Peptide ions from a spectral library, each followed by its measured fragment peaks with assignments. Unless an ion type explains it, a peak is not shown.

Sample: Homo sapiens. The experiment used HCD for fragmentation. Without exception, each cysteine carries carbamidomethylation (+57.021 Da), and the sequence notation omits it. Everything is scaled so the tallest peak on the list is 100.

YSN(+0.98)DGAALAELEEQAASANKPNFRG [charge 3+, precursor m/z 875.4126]
```
Mz 1231.075 Int 10 (y24 2+)
Mz 1188.544 Int 8 (b23-NH3 2+)
Mz 1187.577 Int 12 (y23 2+)
Mz 1132.590 Int 10 (y11)
Mz 1130.036 Int 6 (y22 2+)
Mz 1072.542 Int 16 (y21 2+)
Mz 1061.548 Int 15 (y10)
Mz 1044.030 Int 11 (y20 2+)
Mz 1008.512 Int 38 (y19 2+)
Mz 990.505 Int 16 (y9)
Mz 972.985 Int 27 (y18 2+)
Mz 916.450 Int 37 (y17 2+)
Mz 903.469 Int 8 (y8)
Mz 880.932 Int 18 (y16 2+)
Mz 832.427 Int 6 (y7)
Mz 816.400 Int 8 (y15 2+)
Mz 759.863 Int 7 (y14 2+)
Mz 718.390 Int 7 (y6)
Mz 695.346 Int 6 (y13 2+)
Mz 591.200 Int 6 (b6-H2O)
Mz 590.304 Int 27 (y5)
Mz 481.157 Int 10 (b4)
Mz 359.118 Int 6 (int N(+0.98)DGA)
Mz 318.092 Int 10 (int SN(+0.98)D)
Mz 314.170 Int 6 (int LAE)
Mz 258.108 Int 6 (int EQ)
Mz 251.102 Int 22 (b2)
Mz 244.092 Int 8 (int DGA)
Mz 223.107 Int 39 (a2)
Mz 203.066 Int 8 (int SN(+0.98))
Mz 200.102 Int 8 (int QA)
Mz 185.128 Int 7 (int AL)
Mz 185.055 Int 8 (int SN(+0.98)-H2O)
Mz 159.076 Int 7 (int AS)
Mz 136.075 Int 100 (imm Y)
Mz 120.081 Int 33 (imm F)
Mz 102.055 Int 11 (imm E)
Mz 101.071 Int 12 (imm Q)
```
Assignment confidence: 0.99